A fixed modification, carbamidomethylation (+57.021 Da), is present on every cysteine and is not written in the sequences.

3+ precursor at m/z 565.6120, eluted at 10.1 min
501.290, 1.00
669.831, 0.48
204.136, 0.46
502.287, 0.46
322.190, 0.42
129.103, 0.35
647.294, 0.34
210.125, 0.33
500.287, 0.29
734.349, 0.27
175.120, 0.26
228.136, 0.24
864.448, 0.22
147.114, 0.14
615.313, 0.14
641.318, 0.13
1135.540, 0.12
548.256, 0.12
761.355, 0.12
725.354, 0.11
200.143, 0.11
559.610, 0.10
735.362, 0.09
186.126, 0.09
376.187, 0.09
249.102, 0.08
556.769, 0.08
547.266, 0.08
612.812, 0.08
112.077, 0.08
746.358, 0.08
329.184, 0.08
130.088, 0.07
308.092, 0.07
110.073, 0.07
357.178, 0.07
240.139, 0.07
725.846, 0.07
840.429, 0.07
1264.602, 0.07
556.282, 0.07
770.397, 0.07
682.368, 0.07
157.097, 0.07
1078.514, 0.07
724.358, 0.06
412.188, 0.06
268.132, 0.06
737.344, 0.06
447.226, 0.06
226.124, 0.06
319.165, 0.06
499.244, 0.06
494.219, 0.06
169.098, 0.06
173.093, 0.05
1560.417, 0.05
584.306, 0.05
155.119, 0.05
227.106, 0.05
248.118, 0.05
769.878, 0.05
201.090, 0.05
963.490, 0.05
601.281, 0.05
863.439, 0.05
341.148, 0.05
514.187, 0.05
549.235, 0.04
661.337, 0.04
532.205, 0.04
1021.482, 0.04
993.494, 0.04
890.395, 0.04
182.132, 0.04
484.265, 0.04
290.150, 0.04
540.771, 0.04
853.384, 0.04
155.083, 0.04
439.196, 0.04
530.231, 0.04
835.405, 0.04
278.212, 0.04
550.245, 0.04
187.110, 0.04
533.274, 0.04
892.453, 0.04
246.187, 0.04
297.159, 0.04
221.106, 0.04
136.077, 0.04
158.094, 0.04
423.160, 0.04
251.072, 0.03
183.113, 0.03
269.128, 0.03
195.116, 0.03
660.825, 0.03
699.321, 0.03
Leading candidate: K[Formyl]AEGGGGGGRPGAPAAGDGK (0.45) or [Formyl]-KAEGGGGGGRPGAPAAGDGK (0.40)
Taxon: Homo sapiens
Fragment assignments (best match):
129.10 → a1
130.09 → y1-NH3
147.11 → y1
155.08 → internal-PG
169.10 → internal-AP
173.09 → internal-AE-CO
186.13 → y2-H2O
187.11 → y2-NH3
200.14 → a2
201.09 → internal-AE
204.14 → y2
210.13 → b2-H2O
227.11 → b5-H2O++
228.14 → b2
240.14 → internal-APA
297.16 → internal-GAPA
319.17 → y3
329.18 → a3
341.15 → b9-H2O++
357.18 → b3
376.19 → y4
412.19 → internal-PAAGD
447.23 → y5
540.77 → b13++
547.27 → y13-NH3++
559.61 → p-H2O+++
584.31 → y14++
612.81 → y15++
615.31 → y7
641.32 → y16++
660.83 → y17-H2O++
669.83 → y17++
699.32 → b9
725.35 → y9-H2O
725.85 → y18-NH3++
734.35 → y18++
737.34 → b18-H2O++
746.36 → b18++
761.36 → y19-NH3++
769.88 → y19++
840.43 → y10
1264.60 → y16-NH3

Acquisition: The sample was sourced from Homo sapiens. Recorded for this sample: strain: LNCaP; material: cells; health: prostate cancer; genotype: overexpression of Flag-VDAC1; treatment: anti-Flag pull-down of VDAC1; extract: anti-Flag immunoprecipitate, gel bands. Proteolysis was carried out with trypsin. Instrument: Q Exactive HF, HCD.